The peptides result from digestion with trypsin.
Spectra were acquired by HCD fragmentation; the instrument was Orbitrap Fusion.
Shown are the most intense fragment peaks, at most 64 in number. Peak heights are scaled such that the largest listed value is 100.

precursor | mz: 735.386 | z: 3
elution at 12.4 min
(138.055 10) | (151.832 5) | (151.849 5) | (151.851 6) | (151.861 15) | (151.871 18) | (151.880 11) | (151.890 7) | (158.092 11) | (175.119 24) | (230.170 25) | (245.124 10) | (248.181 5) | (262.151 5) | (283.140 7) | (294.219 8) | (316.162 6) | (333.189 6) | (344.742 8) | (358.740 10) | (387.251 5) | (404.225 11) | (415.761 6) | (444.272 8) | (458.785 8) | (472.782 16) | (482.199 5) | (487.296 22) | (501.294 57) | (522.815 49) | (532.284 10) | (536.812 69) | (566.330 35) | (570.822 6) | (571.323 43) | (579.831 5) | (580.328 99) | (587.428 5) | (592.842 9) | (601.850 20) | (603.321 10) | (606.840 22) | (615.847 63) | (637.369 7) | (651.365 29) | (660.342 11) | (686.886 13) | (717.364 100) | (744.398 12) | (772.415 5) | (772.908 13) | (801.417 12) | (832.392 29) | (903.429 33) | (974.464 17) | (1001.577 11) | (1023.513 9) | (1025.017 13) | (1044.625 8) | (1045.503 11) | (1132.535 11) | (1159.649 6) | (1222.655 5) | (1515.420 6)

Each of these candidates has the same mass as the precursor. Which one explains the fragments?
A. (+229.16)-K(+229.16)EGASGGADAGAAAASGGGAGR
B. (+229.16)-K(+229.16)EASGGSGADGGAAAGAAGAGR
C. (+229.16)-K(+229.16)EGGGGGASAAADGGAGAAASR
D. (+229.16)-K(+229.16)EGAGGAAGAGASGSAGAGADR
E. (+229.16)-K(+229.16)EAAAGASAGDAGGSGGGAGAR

(+229.16)-K(+229.16)EGGGGGASAAADGGAGAAASR, candidate C.

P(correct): 0.99
Annotated peaks:
  175.119 y1
  262.151 y2
  333.189 y3
  404.225 y4
  532.284 y6
  603.321 y7
  660.342 y8
  717.364 y9
  832.392 y10
  903.429 y11
  974.464 y12
  1045.503 y13
  1132.535 y14
  587.428 b1
  294.219 b1^2
  358.740 b2^2
  387.251 b3^2
  415.761 b4^2
  444.272 b5^2
  472.782 b6^2
  1001.577 b7
  501.294 b7^2
  536.812 b8^2
  1159.649 b9
  580.328 b9^2
  615.847 b10^2
  651.365 b11^2
  686.886 b12^2
  744.398 b13^2
  772.908 b14^2
  801.417 b15^2
  158.092 y1-NH3
  245.124 y2-NH3
  316.162 y3-NH3
  571.323 b9-H2O^2
  606.840 b10-H2O^2
  230.170 tag ion